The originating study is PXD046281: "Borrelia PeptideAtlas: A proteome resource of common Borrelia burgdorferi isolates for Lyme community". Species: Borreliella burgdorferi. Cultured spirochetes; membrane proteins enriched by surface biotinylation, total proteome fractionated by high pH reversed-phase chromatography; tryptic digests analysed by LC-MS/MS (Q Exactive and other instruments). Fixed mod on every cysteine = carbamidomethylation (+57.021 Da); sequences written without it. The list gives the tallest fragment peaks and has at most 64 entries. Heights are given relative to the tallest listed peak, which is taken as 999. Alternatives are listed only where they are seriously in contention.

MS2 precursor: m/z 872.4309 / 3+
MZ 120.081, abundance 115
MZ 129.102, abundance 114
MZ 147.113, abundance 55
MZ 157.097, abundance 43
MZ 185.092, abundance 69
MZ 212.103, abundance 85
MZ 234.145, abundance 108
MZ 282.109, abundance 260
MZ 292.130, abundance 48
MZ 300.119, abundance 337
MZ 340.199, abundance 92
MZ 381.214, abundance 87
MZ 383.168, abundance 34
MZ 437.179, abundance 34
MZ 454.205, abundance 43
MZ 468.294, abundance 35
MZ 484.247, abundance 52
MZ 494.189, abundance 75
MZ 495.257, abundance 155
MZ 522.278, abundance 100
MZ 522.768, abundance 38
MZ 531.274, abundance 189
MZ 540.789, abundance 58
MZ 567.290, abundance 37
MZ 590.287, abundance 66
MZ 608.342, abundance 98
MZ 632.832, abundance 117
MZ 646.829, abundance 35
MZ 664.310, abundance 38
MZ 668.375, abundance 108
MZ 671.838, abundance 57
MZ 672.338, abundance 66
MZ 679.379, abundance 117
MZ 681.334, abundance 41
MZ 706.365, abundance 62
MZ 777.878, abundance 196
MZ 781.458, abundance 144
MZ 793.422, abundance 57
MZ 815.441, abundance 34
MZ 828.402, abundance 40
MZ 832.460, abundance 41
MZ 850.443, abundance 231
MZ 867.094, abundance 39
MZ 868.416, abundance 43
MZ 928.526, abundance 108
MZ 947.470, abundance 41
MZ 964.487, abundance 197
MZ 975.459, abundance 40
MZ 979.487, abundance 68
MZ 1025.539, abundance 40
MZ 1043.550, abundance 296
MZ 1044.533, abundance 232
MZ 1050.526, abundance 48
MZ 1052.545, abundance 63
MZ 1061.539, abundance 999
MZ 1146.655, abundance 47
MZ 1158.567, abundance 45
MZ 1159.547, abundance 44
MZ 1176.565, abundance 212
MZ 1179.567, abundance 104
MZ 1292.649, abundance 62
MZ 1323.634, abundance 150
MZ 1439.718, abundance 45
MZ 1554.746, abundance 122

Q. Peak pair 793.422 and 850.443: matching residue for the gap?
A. The gap equals 57.021 and corresponds to glycine (G), which has a residue mass of 57.021.

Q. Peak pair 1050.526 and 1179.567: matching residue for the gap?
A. The gap amounts to 129.041; the matching residue is glutamate (E) at residue mass 129.043.

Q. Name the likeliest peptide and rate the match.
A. (pyro)-ETPSDPNKKAEIFDPNGNALNFSK
Certainty: 0.98

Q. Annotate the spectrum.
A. 120.08 F immonium | 129.10 y1-H2O | 147.11 y1 | 185.09 a2 | 212.10 internal PN | 234.15 y2 | 282.11 internal PSD-H2O | 292.13 b3-H2O | 300.12 internal PSD | 340.20 internal PNK | 381.21 y3 | 383.17 internal PNGN | 454.21 internal PNGNA | 468.29 internal PNKK | 494.19 b5-H2O | 495.26 y4 | 531.27 y10²⁺ | 567.29 internal PNGNAL | 590.29 b11²⁺ | 608.34 y5 | 646.83 b12²⁺ | 668.38 internal PNKKAE | 679.38 y6 | 777.88 b14²⁺ | 793.42 y7 | 850.44 y8 | 964.49 y9 | 979.49 b9 | 1050.53 b10 | 1052.55 y19²⁺ | 1061.54 y10 | 1159.55 y11-NH3 | 1176.57 y11 | 1179.57 b11 | 1292.65 b12 | 1323.63 y12 | 1439.72 b13 | 1554.75 b14

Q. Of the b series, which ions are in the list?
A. b9, b10, b11, b12, b13 and b14.

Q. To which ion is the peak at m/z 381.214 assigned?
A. That's y3 at m/z 381.214, in other words the last 3 residues (FSK), charge 1+.

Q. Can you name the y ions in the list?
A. y1, y2, y3, y4, y5, y6, y7, y8, y9, y10, y11, y12 and y19.